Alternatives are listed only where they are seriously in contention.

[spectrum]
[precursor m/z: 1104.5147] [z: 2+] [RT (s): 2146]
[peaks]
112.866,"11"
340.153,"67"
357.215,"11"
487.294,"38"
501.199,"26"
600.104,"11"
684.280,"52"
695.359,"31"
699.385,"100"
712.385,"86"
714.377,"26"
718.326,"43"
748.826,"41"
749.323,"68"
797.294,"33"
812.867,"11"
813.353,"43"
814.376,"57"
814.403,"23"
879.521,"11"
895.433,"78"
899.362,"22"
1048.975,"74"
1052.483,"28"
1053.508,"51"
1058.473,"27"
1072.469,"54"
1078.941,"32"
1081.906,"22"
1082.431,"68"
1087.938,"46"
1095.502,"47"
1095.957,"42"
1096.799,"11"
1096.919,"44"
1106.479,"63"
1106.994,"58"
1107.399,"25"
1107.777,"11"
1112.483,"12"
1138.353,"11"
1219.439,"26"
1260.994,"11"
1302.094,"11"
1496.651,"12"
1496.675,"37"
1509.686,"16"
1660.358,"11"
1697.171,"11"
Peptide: LLELDQPPQ(+0.98)DDEDPDSPKR (0.80); another sequence or form (0.20)
Interpreted peaks: y6 (699.385) | b6 (712.385) | y13++ M+1 (749.323) | prec-H2O++ (1095.502) | y13++ (748.826) | y4 (487.294) | b6-NH3 (695.359) | y9 (1058.473) | y7 (814.403) | y13 (1496.651) | y14++ (812.867)

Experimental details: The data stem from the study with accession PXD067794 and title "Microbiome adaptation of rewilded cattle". Material from Bos taurus was analysed. Sample conditions: material: feces; setting: rewilded free-ranging herd, forest and coastal foraging; extract: microbial cell protein, in-gel tryptic digest. The digest was prepared with trypsin. The data come from timsTOF Pro.